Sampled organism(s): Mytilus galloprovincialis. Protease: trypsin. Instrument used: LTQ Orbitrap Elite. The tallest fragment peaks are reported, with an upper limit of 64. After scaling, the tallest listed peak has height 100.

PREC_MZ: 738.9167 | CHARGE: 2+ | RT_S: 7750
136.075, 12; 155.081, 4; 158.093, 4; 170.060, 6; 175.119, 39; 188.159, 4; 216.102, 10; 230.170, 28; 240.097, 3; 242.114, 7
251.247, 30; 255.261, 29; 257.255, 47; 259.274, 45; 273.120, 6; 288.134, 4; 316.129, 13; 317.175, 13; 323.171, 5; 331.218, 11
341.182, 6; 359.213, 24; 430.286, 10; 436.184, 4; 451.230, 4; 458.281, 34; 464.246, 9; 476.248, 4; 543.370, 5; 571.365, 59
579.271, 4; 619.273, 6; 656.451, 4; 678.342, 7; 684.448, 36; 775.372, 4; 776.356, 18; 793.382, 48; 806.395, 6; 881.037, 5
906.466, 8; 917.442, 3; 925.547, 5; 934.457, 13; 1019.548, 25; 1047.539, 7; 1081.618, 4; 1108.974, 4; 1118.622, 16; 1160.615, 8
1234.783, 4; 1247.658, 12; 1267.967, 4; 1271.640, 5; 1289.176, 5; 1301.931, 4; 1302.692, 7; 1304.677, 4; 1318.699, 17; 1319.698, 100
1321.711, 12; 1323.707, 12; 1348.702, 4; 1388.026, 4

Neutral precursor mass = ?
The calculation (m/z − 1.00728) × 2 returns 1475.819 Da.

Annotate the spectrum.
175.119 → y1+ +R
793.382 → y7+
906.466 → y8+ +I
1019.548 → y9+ +L
1118.622 → y10+ +V
359.213 → b1+ +(tmt)-E
458.281 → b2+ +V
571.365 → b3+ +L
684.448 → b4+ +I
925.547 → b7+ +PGS
158.093 → y1-NH3+
273.120 → y2-NH3+
436.184 → y3-NH3+
775.372 → y7-H2O+
776.356 → y7-NH3+
331.218 → a1+
430.286 → a2+
543.370 → a3+
656.451 → a4+
155.081 → internal PG
242.114 → internal PGS
341.182 → internal PGSV
619.273 → internal PGSVYD
136.075 → Y immonium
230.170 → whole tag

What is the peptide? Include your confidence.
(tmt)-EVLIPGSVYDR
Probability correct: 0.99

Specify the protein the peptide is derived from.
Regulator of nonsense transcripts 1 (MGAL_10B032222, A0A8B6E947), residues 517 to 527.

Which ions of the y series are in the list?
y1, y7, y8, y9 and y10.

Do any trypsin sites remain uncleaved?
No.

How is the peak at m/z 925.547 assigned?
The signal at m/z 925.547 is annotated b7+: the first 7 residues (EVLIPGS), charge 1+.